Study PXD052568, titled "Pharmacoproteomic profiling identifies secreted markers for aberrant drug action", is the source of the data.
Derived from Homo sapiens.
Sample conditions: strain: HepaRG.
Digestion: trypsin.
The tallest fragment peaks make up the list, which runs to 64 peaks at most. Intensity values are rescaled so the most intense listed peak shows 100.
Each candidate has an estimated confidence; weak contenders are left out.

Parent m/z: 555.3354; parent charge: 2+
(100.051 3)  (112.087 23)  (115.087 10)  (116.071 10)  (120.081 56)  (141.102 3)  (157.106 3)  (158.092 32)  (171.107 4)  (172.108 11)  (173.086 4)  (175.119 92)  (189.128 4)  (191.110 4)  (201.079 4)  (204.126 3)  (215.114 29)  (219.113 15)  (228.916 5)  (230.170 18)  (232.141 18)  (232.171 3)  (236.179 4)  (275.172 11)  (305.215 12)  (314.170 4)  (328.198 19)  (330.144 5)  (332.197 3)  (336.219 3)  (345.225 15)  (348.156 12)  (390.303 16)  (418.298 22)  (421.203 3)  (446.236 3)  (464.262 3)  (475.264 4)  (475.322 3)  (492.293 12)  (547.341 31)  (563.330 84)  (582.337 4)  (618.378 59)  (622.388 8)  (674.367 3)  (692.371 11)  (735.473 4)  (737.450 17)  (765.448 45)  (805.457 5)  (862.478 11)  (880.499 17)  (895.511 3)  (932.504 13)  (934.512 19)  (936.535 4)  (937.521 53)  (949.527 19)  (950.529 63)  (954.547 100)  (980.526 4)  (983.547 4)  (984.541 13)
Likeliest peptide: [+304.2071]-LEAFLGR [99%]
Modified residues: a TMTpro tag on the N-terminus
Chemical formula: C45[13C]7H85N11[15N]2O13
Monoisotopic mass: 1108.6565 Da
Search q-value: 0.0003
Protein match: Sentrin-specific protease 8 (SENP8, Q96LD8)
Position in protein: 136-142
Order not fixed by the main ion series: none
Fragment annotation:
112.087  imm R-17
120.081  imm F
158.092  y1-17
175.119  y1
215.114  y2-17
219.113  AF internal
232.141  y2
305.215  whole tag
328.198  y3-17
330.144  EAF-18 internal
332.197  AFL internal
345.225  y3
348.156  EAF internal
390.303  a1
418.298  b1
475.264  y4-17
492.293  y4
547.341  b2
563.330  y5
618.378  b3
674.367  y6-18
692.371  y6
737.450  a4
765.448  b4